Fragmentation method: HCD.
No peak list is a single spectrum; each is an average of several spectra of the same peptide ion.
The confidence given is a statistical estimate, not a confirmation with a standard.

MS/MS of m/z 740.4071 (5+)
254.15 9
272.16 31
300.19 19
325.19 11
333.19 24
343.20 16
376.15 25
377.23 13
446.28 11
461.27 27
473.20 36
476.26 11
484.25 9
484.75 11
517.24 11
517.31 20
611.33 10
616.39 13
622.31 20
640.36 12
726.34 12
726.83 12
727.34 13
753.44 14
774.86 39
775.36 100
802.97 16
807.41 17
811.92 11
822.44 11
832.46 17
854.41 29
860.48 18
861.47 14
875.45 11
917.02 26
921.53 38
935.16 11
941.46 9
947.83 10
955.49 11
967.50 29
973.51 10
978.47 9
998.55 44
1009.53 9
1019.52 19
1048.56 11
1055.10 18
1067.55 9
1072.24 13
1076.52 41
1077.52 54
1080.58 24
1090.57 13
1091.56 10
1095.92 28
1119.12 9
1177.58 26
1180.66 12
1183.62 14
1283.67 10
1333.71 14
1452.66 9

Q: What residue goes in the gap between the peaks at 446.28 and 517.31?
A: The separation is 71.03, consistent with alanine (A) at residue mass 71.04.

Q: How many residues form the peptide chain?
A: It has 33 residues.

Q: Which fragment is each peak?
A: y2 at 333.19 | y3 at 446.28 | y4 at 517.31 | y5 at 616.39 | y6 at 753.44 | y6(2+) at 377.23 | y8 at 921.53 | y8(2+) at 461.27 | y14(2+) at 802.97 | y15(2+) at 860.48 | y16(2+) at 917.02 | y17(2+) at 998.55 | y18(2+) at 1055.10 | y19(2+) at 1119.12 | y21(3+) at 832.46 | y23(2+) at 1333.71 | y24(3+) at 935.16 | y27(3+) at 1048.56 | y28(3+) at 1072.24 | y29(3+) at 1095.92 | b3 at 300.19 | int SLA-18 at 254.15 | int SLA at 272.16 | int SLAA at 343.20 | int PAHVA at 476.26

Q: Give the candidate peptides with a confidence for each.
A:
#1 VLSLAAVQLHGNEEQLYIDTLREALPAHVAIWK - firm

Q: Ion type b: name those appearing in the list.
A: b3.

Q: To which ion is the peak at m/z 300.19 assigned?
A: m/z 300.19, ion b3, the first 3 residues (VLS), charge 1+.

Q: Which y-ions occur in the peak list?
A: y2, y3, y4, y5, y6, y8, y14, y15, y16, y17, y18, y19, y21, y23, y24, y27, y28 and y29.

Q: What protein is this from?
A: Tryptophan biosynthesis protein TrpCF (trpC, P00909), residues 326 to 358.